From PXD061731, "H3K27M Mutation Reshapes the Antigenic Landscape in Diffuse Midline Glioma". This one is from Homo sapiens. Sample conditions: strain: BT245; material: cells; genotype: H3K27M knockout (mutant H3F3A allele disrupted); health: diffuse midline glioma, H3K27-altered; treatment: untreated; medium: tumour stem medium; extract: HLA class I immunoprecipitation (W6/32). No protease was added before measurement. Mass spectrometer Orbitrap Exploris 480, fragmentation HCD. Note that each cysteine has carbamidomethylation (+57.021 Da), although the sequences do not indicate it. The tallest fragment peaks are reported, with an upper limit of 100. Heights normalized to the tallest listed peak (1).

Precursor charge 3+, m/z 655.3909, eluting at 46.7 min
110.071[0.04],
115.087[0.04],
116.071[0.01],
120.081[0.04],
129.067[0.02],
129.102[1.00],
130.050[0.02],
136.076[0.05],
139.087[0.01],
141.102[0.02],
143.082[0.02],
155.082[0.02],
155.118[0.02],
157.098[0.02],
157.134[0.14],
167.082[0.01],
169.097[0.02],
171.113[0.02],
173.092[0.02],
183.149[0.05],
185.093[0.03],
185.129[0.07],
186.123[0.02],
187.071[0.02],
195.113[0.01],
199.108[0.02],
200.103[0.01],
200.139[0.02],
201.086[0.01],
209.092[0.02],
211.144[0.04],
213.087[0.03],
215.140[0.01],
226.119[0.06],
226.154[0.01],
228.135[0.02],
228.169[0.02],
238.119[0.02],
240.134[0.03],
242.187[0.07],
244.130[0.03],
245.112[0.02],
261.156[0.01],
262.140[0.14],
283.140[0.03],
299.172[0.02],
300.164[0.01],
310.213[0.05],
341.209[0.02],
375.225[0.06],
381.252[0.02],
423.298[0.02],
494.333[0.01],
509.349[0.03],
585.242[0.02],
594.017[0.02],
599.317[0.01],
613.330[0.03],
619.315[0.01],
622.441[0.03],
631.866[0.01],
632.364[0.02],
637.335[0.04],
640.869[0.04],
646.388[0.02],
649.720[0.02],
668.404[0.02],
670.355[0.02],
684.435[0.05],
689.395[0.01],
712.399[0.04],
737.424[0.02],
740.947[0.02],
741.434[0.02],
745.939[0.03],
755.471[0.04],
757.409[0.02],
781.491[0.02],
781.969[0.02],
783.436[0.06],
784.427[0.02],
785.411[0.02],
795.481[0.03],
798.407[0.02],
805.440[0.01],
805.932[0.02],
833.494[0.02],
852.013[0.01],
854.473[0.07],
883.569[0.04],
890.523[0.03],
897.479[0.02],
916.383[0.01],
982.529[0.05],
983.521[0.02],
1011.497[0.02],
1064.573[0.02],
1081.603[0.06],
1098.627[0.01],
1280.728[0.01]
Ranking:
1. ALNGKEVAAQVKAPLVLKD (0.99)
PTMs: none
Calculated mass: 1963.1466 Da
Error: +2.2 ppm
Intensity explained: 34%
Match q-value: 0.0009
Protein: Parkinson disease protein 7 (PARK7, Q99497)
Residues: 171-189
Measured neutral mass: 1963.151 Da
Residues whose order the peaks leave open: A1-L2, G4-K5, K18-D19
Fragment annotation: 157.134 a2 | 262.140 y2 | 854.473 b9 | 185.129 b2 | 1081.603 b11 | 375.225 y3 | 783.436 b8 | 310.213 int. PLV | 684.435 y6 | 982.529 b10 | 883.569 y8 | 640.869 b13 2+ | 755.471 y7 | 712.399 b7 | 745.939 b15 2+ | 795.481 b16 2+ | 244.130 y2-H2O | 613.330 b6 | 890.523 y17 2+ | 594.017 y17 3+ | 833.494 y16 2+ | 299.172 b3 | 423.298 int. PLVL | 381.252 int. APLV | 245.112 y2-NH3 | 740.947 y14 2+ | 649.720 precursor-NH3 3+ | 632.364 b13-NH3 2+ | 737.424 b15-NH3 2+ | 1064.573 b11-NH3 | 631.866 b13-H2O 2+ | 1280.728 b13 | 689.395 b14 2+ | 852.013 b17 2+